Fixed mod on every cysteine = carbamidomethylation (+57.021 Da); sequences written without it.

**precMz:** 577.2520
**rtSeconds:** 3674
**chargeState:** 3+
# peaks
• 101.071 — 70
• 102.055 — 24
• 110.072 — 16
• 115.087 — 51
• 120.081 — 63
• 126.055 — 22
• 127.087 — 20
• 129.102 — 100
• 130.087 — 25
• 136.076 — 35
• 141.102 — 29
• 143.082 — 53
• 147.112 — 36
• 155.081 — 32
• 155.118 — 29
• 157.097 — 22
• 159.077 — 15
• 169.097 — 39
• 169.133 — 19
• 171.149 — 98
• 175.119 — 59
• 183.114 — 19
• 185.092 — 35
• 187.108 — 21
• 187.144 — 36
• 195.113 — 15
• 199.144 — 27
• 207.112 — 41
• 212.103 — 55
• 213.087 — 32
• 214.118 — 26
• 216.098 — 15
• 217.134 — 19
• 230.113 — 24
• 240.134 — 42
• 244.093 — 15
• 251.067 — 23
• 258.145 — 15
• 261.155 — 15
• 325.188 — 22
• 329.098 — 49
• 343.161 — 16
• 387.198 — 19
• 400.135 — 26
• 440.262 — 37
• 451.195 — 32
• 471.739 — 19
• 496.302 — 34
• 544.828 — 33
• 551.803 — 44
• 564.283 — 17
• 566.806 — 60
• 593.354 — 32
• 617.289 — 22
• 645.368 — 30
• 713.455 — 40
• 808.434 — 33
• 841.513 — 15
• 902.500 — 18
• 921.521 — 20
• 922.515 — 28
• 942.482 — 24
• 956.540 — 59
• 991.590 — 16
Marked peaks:
y1	175.119
y3	451.195
y4	564.283
b2	258.145
b5	617.289
y3-CH4SO	387.198
b2-H2O	240.134
b3-H2O²⁺	169.097
immonium E	102.055
immonium F	120.081
Peptide matches:
- KEPDFTADDM(ox)IM(ox)ER (confidence 0.90)
Modified residues: oxidation on M10 and oxidation on M12
Molecular formula: C71H112N18O28S2
Theoretical neutral mass: 1728.7335 Da
Mass error: +0.4 ppm
Intensity explained: 16%
Bonds covered: 5 of 13
Source protein: NAD-dependent epimerase/dehydratase domain-containing protein (D9Q98_002164, A0A9D4TVV2)
Position in protein: 383-396
Protein's organism: Chlorella vulgaris

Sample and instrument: The sample is from Chlorella vulgaris. The protein sample was treated with trypsin for digestion. Run on Q Exactive, fragmented with HCD.